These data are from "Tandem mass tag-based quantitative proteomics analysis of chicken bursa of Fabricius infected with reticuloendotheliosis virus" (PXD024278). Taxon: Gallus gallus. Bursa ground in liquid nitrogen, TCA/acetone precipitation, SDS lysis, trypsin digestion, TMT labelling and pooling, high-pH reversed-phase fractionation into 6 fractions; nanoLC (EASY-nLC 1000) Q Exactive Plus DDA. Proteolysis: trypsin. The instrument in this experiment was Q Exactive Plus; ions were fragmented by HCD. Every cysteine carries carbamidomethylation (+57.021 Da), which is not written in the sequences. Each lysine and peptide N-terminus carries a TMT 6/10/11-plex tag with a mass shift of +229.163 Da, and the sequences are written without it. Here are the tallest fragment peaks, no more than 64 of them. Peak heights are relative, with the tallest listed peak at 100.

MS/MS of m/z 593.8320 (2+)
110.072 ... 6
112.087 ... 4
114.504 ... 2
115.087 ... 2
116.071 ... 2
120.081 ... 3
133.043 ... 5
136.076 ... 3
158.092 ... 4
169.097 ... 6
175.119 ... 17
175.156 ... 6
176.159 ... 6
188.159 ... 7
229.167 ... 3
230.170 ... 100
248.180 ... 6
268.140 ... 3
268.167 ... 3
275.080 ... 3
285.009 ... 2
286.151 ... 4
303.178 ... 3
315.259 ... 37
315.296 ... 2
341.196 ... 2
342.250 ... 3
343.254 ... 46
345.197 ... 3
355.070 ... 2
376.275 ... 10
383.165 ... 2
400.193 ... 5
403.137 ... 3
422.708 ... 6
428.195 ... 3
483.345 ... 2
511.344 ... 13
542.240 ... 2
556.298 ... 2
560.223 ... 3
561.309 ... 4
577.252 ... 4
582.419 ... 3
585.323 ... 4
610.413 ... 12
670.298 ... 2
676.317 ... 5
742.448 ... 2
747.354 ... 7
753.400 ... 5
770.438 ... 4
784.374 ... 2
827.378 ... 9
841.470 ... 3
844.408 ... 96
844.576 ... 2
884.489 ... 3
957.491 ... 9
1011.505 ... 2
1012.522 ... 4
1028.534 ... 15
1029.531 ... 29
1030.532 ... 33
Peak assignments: {"imm(R-NH3)": 112.087, "imm(C(cam))": 133.043, "y1-NH3": 158.092, "internal PA": 169.097, "y1": 175.119, "intact tag": 230.170, "internal PAV": 268.167, "internal CN": 275.080, "y2-NH3": 286.151, "y2": 303.178, "a1": 315.259, "b1": 343.254, "y3-NH3": 400.193, "internal CNQ": 403.137, "y7++": 422.708, "internal PAVC": 428.195, "a3": 483.345, "b3": 511.344, "internal PAVCN": 542.240, "y4-NH3": 560.223, "y4": 577.252, "a4": 582.419, "prec-NH3++": 585.323, "b4": 610.413, "internal PAVCNQ": 670.298, "y5": 676.317, "a5": 742.448, "y6": 747.354, "b5": 770.438, "y7-NH3": 827.378, "y7": 844.408, "b6": 884.489}
Match: LPAVCNQR
Probability: 99%
Mods: only the fixed ones | Formula: C47[13C]4H88N15[15N]O14S | Theoretical neutral mass: 1185.6491 Da | Error: +0.3 ppm | Intensity explained: 69% | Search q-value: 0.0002 | From protein: Inner centromere protein (INCENP, A0A8V1A7E1) | Protein's organism: Gallus gallus | Neutral mass: 1185.649 Da